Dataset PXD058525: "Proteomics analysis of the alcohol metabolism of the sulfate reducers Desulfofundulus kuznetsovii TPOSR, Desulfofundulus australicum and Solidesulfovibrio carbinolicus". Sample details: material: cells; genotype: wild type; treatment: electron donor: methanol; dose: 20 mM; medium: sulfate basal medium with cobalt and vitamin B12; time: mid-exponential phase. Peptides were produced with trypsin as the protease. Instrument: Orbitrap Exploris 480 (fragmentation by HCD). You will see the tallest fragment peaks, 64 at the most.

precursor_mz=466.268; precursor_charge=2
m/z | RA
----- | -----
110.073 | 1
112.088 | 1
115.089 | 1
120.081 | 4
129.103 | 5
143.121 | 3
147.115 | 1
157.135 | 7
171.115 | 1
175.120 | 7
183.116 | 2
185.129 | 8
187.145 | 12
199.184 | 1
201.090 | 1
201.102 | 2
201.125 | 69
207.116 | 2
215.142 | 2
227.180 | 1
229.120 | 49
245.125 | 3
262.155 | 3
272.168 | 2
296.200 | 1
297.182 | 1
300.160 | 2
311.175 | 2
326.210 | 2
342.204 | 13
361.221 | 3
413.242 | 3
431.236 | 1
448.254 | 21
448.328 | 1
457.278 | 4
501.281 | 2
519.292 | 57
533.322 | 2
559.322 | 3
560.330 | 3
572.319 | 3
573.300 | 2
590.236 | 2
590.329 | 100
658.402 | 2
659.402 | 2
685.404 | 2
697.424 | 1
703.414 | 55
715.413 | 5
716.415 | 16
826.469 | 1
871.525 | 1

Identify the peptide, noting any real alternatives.
DLLAASVSR (confidence 99%)

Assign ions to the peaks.
112.09  imm R-NH3
157.14  internal LA-CO
175.12  y1
185.13  internal LA
201.13  a2
229.12  b2
245.13  y2-NH3
262.16  y2
342.20  b3
361.22  y3
413.24  b4
448.25  y4
501.28  y5-H2O
519.29  y5
572.32  y6-H2O
573.30  y6-NH3
590.33  y6
685.40  y7-H2O
703.41  y7

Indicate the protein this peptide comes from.
CBS domain-containing protein (C3Y92_10330, A0A4P6HNI6, Solidesulfovibrio carbinolicus), residues 53 to 61.

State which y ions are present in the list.
y1, y2, y3, y4, y5, y6 and y7.

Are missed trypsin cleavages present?
None present.